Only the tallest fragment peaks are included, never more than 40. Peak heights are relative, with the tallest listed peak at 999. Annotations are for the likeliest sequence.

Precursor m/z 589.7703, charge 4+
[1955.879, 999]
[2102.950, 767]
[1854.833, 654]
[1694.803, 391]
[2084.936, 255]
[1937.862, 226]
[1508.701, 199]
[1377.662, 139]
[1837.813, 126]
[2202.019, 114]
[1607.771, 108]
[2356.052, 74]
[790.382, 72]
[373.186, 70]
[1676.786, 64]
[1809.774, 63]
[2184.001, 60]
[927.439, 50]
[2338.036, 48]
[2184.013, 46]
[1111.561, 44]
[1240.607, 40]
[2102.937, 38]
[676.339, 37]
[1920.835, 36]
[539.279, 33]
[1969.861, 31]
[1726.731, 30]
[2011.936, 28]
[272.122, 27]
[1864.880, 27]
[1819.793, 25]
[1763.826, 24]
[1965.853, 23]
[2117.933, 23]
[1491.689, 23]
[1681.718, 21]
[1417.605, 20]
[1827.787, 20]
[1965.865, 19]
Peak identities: 539.28 -> y4; 676.34 -> y5; 790.38 -> y6; 927.44 -> y7; 1111.56 -> y9; 1240.61 -> y10; 1377.66 -> y11; 1508.70 -> y12; 1607.77 -> y13; 1676.79 -> y14; 1937.86 -> y16; 2084.94 -> y17; 2184.01 -> y18; 272.12 -> b3; 1819.79 -> y15-NH3; 1920.84 -> y16-NH3; 2356.05 -> precursor
Candidates, best first:
  GDVFTC(cam)S(-h2o)VMHEALHNHYTQK (70%)
  GDVFT(-h2o)C(cam)SVMHEALHNHYTQK (15%)
Measured neutral mass: 2355.052 Da

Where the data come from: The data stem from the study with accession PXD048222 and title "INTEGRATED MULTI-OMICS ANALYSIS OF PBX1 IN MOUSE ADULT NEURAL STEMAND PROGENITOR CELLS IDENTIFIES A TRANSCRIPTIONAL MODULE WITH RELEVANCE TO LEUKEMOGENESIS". Derived from Mus musculus. Proteins were subjected to digestion with trypsin. Measured on timsTOF Pro 2. Where isotope peaks gave a fragment's charge, it was converted to its singly charged m/z.